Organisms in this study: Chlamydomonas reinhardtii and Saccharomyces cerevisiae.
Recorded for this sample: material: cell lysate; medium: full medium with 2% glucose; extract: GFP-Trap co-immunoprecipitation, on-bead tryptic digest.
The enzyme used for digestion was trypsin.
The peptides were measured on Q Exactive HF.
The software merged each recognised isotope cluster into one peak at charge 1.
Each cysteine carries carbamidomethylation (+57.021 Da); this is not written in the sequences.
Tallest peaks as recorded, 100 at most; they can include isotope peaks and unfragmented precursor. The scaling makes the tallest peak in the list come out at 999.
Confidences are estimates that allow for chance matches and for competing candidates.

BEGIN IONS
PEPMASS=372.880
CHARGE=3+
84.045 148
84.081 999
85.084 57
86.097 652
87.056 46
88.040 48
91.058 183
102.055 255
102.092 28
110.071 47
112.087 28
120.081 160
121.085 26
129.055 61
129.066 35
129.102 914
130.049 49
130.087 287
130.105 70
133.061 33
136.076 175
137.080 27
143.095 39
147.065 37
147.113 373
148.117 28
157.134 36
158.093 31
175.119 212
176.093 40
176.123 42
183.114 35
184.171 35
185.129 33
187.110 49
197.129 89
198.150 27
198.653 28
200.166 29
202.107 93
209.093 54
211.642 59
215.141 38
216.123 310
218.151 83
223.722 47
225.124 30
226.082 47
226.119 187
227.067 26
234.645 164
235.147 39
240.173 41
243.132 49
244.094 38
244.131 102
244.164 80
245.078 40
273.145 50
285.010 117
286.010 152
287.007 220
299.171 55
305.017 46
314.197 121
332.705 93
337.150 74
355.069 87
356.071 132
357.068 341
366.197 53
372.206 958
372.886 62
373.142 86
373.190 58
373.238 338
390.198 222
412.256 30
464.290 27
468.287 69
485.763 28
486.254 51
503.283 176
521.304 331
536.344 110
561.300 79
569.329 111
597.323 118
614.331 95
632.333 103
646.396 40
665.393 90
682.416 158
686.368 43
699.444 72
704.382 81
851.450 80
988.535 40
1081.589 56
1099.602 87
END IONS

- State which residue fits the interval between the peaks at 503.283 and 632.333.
  The two peaks differ by 129.050; this matches glutamate (E), residue mass 129.043.

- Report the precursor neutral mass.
  The neutral mass is 1115.618 Da, from (m/z − 1.00728) × 3.

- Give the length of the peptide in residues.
  Number of residues: 9.

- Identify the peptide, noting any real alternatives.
  KKLDELENK
Match confidence: secure
Alternative assignments: none

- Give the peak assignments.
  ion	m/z
imm(K-NH3)	84.08
b(2)^2	129.10
imm(L/I)	86.10
y(1)	147.11
y(1)-NH3	130.09
imm(E)	102.06
y(3)	390.20
y(4)	503.28
b(4)-NH3^2	234.65
imm(E-H2O)	84.05
b(5)-NH3	597.32
y(5)	632.33
y(2)-NH3	244.13
b(4)-NH3	468.29
imm(K-NH3)+i	85.08
b(5)-NH3^2	299.17
y(4)-NH3	486.25
imm(D)	88.04
imm(N)	87.06
b(2)-NH3	240.17
y(8)	988.54
b(4)-NH3^2+i	235.15
y(1)+i	148.12
b(8)^2	485.76

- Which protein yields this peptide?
  Heat shock protein 104 (HSP104, P31539, Saccharomyces cerevisiae), residues 481 to 489.